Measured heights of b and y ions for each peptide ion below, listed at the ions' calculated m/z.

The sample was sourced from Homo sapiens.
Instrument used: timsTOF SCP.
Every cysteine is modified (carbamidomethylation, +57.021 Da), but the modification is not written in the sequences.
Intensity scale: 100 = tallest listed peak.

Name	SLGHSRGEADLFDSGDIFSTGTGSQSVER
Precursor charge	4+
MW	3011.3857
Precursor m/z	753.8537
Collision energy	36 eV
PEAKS
304.162|38 <y2+>
395.204|44 <b4+>
403.230|25 <y3+>
460.725|33 <y9++>
490.262|31 <y4+>
505.736|52 <b10++>
554.765|15 <y11++>
562.278|51 <b11++>
618.321|31 <y5+>
635.812|40 <b12++>
638.337|51 <b6+>
693.326|74 <b13++>
695.358|21 <b7+>
705.353|23 <y6+>
736.842|22 <b14++>
762.374|55 <y7+>
765.353|33 <b15++>
822.866|100 <b16++>
863.422|52 <y8+>
879.408|32 <b17++>
895.438|29 <b9+>
920.443|58 <y9+>
996.458|61 <b19++>
1021.491|19 <y10+>
1108.523|25 <y11+>

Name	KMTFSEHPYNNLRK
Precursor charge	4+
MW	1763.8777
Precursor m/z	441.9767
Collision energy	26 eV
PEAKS
303.214|36 <y2+>
361.190|4 <b3+>
404.227|46 <y6++>
452.754|73 <y7++>
521.283|44 <y8++>
530.341|28 <y4+>
561.258|32 <b9++>
585.804|72 <y9++>
595.291|18 <b5+>
629.320|43 <y10++>
644.384|38 <y5+>
702.855|100 <y11++>
724.333|20 <b6+>
731.843|9 <b12++>
753.378|30 <y12++>
807.447|16 <y6+>
861.392|31 <b7+>
904.500|34 <y7+>
958.445|4 <b8+>
1041.559|28 <y8+>

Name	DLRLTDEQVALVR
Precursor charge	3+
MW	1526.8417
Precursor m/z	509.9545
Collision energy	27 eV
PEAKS
274.187|39 <y2+>
387.271|62 <y3+>
458.309|100 <y4+>
557.377|45 <y5+>
599.351|37 <b5+>
685.436|20 <y6+>
714.378|49 <b6+>
843.421|15 <b7+>
929.505|10 <y8+>

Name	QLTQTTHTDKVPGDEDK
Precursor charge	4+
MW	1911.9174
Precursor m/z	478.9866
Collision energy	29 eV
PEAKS
242.150|20 <b2+>
262.140|17 <y2+>
330.645|39 <y6++>
343.198|26 <b3+>
380.180|27 <y7++>
391.182|31 <y3+>
405.709|34 <b7++>
456.233|28 <b8++>
506.209|36 <y4+>
552.264|21 <y10++>
563.231|87 <y5+>
577.794|30 <b10++>
620.794|58 <y11++>
660.284|100 <y6+>
673.352|7 <b6+>
721.842|25 <y13++>
759.352|18 <y7+>
761.878|3 <b14++>
836.395|7 <y15++>
887.447|18 <y8+>
1002.474|23 <y9+>
1103.521|28 <y10+>

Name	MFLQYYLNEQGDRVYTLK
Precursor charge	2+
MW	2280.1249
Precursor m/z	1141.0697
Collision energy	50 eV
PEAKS
279.116|100 <b2+>
361.245|64 <y3+>
392.200|57 <b3+>
520.259|46 <b4+>
524.308|54 <y4+>
623.376|32 <y5+>
683.322|52 <b5+>
779.477|52 <y6+>
846.385|34 <b6+>
951.526|88 <y8+>
1322.670|42 <y11+>

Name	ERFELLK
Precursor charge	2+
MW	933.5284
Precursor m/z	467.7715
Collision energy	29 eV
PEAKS
260.197|67 <y2+>
373.281|78 <y3+>
433.219|41 <b3+>
562.262|84 <b4+>
649.392|60 <y5+>
675.346|100 <b5+>
788.430|88 <b6+>

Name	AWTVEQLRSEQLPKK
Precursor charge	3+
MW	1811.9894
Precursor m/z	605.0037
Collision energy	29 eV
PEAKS
258.124|39 <b2+>
359.171|22 <b3+>
372.261|18 <y3+>
485.345|23 <y4+>
493.293|39 <y8++>
549.835|37 <y9++>
587.282|18 <b5+>
613.403|24 <y5+>
613.864|43 <y10++>
678.386|74 <y11++>
715.341|19 <b6+>
727.920|69 <y12++>
778.444|100 <y13++>
829.478|16 <y7+>
833.949|36 <b14++>
871.483|29 <y14++>
984.526|21 <b8+>
985.579|27 <y8+>
1071.558|24 <b9+>

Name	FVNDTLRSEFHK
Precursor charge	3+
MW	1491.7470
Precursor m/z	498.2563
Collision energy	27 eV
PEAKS
247.144|31 <b2+>
284.172|35 <y2+>
361.187|20 <b3+>
402.212|8 <y6++>
431.240|20 <y3+>
458.754|27 <y7++>
476.214|20 <b4+>
509.277|39 <y8++>
560.283|31 <y4+>
566.791|37 <y9++>
623.812|100 <y10++>
647.315|21 <y5+>
673.347|25 <y11++>
803.416|14 <y6+>
916.500|14 <y7+>
1062.521|13 <b9+>
1132.575|28 <y9+>